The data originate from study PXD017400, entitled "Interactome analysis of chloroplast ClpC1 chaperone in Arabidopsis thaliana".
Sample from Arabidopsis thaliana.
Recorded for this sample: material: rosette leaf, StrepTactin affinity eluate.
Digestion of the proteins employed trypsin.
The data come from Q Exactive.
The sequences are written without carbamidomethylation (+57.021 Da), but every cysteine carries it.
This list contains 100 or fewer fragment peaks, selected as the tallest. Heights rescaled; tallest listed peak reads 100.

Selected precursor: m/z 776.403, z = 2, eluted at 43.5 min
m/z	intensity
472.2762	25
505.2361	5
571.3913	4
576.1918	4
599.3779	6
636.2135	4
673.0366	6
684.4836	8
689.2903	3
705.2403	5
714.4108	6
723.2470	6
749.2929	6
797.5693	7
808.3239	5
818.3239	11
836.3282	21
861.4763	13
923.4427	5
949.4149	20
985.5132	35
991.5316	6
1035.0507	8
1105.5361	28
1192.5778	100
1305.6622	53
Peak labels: {"599.3779": "y5", "714.4108": "y6", "861.4763": "y7", "1105.5361": "y9", "1192.5778": "y10", "1305.6622": "y11"}
Interpretation: VFISDEFDELLPK, probability 0.99
Formula: C73H110N14O23; Bonds covered: 6 of 12; Residues the ladder does not order: V1-F2, D5-E6, E9-K13